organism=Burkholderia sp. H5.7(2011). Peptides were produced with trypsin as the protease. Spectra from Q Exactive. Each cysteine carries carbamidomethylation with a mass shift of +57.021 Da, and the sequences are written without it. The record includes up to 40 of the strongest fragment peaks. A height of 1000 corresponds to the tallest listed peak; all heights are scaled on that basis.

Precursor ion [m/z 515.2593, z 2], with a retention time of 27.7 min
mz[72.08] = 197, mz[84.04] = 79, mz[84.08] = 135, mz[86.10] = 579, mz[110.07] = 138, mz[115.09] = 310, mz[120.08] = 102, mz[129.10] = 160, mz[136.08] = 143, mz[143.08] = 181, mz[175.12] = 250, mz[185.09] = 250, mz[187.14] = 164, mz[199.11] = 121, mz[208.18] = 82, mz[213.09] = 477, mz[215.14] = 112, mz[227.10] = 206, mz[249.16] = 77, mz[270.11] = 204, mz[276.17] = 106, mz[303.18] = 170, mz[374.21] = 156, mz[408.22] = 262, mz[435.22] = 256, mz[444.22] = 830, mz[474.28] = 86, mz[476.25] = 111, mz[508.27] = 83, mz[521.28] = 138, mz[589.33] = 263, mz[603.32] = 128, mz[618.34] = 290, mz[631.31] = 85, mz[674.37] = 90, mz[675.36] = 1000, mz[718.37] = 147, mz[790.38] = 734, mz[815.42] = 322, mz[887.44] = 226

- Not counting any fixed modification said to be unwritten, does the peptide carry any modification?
  No, none.

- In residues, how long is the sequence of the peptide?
  Length: 11 residues.

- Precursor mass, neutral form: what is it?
  It is 1028.504 Da, since (m/z − 1.00728) × 2 gives that value.

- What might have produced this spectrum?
  AAPDGPFAGAR
Confidence in the match: 99%

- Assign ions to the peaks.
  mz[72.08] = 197 [?], mz[84.04] = 79 [?], mz[84.08] = 135 [?], mz[86.10] = 579 [?], mz[110.07] = 138 [?], mz[115.09] = 310 [a(2)], mz[120.08] = 102 [immonium F], mz[129.10] = 160 [?], mz[136.08] = 143 [?], mz[143.08] = 181 [b(2)], mz[175.12] = 250 [y(1)], mz[185.09] = 250 [internal PD-CO], mz[187.14] = 164 [?], mz[199.11] = 121 [?], mz[208.18] = 82 [?], mz[213.09] = 477 [internal PD], mz[215.14] = 112 [?], mz[227.10] = 206 [?], mz[249.16] = 77 [?], mz[270.11] = 204 [internal PDG], mz[276.17] = 106 [?], mz[303.18] = 170 [y(3)], mz[374.21] = 156 [y(4)], mz[408.22] = 262 [?], mz[435.22] = 256 [y(9)-H2O 2+], mz[444.22] = 830 [y(9) 2+], mz[474.28] = 86 [?], mz[476.25] = 111 [?], mz[508.27] = 83 [?], mz[521.28] = 138 [y(5)], mz[589.33] = 263 [?], mz[603.32] = 128 [?], mz[618.34] = 290 [y(6)], mz[631.31] = 85 [?], mz[674.37] = 90 [?], mz[675.36] = 1000 [y(7)], mz[718.37] = 147 [?], mz[790.38] = 734 [y(8)], mz[815.42] = 322 [?], mz[887.44] = 226 [y(9)]

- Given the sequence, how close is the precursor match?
  The deviation from the calculated m/z of 515.2592 is +0.1 ppm.

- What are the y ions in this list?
  y1, y3, y4, y5, y6, y7, y8 and y9.

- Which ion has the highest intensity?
  You are looking at y(7) at m/z 675.36, which corresponds to the last 7 residues (GPFAGAR), charge 1+.

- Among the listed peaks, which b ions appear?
  b2.